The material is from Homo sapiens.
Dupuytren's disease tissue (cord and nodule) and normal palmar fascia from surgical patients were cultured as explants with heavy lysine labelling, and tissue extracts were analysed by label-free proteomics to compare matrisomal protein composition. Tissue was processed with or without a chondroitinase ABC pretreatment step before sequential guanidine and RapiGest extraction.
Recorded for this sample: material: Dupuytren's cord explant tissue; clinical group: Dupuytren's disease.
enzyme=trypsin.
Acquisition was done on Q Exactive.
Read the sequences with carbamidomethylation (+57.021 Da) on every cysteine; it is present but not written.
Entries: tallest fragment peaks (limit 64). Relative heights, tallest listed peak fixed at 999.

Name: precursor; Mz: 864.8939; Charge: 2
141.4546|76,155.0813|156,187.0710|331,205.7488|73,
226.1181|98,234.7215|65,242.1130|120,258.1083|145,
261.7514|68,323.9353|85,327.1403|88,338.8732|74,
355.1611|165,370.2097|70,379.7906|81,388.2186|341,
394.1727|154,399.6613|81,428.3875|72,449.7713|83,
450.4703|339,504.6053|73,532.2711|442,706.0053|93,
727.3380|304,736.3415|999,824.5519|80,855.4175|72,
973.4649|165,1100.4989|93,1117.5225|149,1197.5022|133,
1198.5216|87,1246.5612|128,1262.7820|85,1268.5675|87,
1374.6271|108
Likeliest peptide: EGAPGAEGSP[+15.9949]GRDGSP[+15.9949]GAK [long shot, 35%]; alternatively another sequence or form [likely, 65%]
Ion assignments:
y4: 388.2186
y6: 532.2711
y10: 973.4649
y12: 1117.5225
y13: 1246.5612
y15: 1374.6271
y16^2+: 736.3415
b2: 187.0710
b3: 258.1083
b4: 355.1611
b13: 1197.5022
y4-H2O: 370.2097
y12-NH3: 1100.4989
y16-H2O^2+: 727.3380
b5-H2O: 394.1727
PG internal: 155.0813
GAP internal: 226.1181
P[+15.9949]GA internal: 242.1130